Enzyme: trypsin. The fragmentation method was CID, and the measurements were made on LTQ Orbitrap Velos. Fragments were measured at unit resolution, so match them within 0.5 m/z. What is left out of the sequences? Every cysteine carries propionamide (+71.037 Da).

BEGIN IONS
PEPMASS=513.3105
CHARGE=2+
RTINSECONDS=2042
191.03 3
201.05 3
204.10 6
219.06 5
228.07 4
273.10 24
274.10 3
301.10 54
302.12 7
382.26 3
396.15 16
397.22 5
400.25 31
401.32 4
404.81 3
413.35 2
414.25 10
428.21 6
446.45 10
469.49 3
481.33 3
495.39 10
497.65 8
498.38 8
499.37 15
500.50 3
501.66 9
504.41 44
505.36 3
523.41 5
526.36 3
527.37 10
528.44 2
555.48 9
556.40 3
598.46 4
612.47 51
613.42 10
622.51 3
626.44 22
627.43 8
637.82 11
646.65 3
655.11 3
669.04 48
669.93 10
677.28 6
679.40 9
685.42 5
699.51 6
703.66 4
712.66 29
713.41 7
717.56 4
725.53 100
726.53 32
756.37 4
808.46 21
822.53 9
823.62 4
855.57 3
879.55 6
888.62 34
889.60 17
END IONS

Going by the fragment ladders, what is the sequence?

The uncharged mass of the precursor at m/z 513.3105 (2+) is 1024.606 Da.

y series, read from the C-terminus, starting from water plus a proton (19.018):
y2 204.10: +185.08 = tentatively A + N, or G + K/Q, order unknown
y4 400.25: +196.15 = tentatively P + V, order unknown
y5 499.37: +99.12 = V
y6 612.47: +113.10 = L/I
y7 725.53: +113.06 = L/I
y8 888.62: +163.09 = Y
Gap from the last y ion to MH+: 136.99 = H

The b ladder begins at 1.007 (a proton) and is read from the N-terminus:
b2 301.10: +300.09 = tentatively H + Y, or N + W, order unknown
b3 414.25: +113.15 = L/I
b4 527.37: +113.12 = L/I
b5 626.44: +99.07 = V
b7 822.53: +196.09 = tentatively P + V, order unknown
b8 879.55: +57.02 = G
End of the b ladder to MH+ - H2O: 128.05 = K/Q

What the steps support is HYLLV[196.09]G(K/Q); they leave the rest open. Each L may be isoleucine.

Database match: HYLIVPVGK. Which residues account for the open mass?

The gap of 196.09 is PV, calculated 196.121.
Its calculated mass is 1024.607 Da, and the precursor gives 1024.606.

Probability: 99%
Matched peaks:
y2	204.10
y4	400.25
y5	499.37
y6	612.47
y7	725.53
y8	888.62
b2	301.10
b3	414.25
b4	527.37
b5	626.44
b7	822.53
b8	879.55
y4-H2O	382.26
y5-H2O	481.33
b3-H2O	396.15
a2	273.10
precursor-H2O²⁺	504.41
b3-H2O iso1	397.22
y4 iso1	401.32
y5 iso1	500.50
b4 iso1	528.44
y6 iso1	613.42
b5 iso1	627.43
y7 iso1	726.53
b7 iso1	823.62
y8 iso1	889.60